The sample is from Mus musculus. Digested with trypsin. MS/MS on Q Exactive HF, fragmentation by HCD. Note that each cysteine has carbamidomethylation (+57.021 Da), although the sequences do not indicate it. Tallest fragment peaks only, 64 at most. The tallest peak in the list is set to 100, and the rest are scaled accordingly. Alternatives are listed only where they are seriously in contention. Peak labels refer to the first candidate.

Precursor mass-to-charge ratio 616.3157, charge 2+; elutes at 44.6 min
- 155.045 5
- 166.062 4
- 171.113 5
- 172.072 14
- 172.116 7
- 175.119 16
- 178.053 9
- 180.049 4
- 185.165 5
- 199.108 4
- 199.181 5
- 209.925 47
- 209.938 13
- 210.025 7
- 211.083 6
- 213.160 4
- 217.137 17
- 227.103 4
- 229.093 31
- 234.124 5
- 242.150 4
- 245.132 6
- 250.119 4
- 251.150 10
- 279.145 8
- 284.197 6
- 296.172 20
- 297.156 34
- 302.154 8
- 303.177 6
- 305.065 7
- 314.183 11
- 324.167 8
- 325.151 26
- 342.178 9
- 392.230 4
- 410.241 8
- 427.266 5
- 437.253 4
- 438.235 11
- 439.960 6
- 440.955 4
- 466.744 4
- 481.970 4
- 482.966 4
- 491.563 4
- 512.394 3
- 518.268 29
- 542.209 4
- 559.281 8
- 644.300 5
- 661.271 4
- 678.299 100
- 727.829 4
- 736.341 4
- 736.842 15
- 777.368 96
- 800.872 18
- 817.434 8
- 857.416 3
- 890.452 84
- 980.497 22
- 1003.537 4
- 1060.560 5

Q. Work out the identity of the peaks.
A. 175.12 = y1; 518.27 = y5; 678.30 = y6; 777.37 = y7; 890.45 = y8; 1003.54 = y9; 1060.56 = y10; 172.07 = b2; 229.09 = b3; 342.18 = b4; 661.27 = y6-NH3; 155.05 = b2-NH3; 211.08 = b3-H2O; 324.17 = b4-H2O; 325.15 = b4-NH3; 437.25 = b5-H2O; 438.24 = b5-NH3; 314.18 = a4; 171.11 = internal GL; 185.17 = internal LV-CO; 213.16 = internal LV; 284.20 = internal GLL

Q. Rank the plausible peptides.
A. GNGLLVCGTNAR (confidence 99%)

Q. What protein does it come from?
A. Semaphorin-7A (Sema7a, Q9QUR8), residues 134 to 145.

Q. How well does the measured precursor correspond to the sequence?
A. m/z (calc) = 616.3142; error = +2.4 ppm.

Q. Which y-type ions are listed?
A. y1, y5, y6, y7, y8, y9 and y10.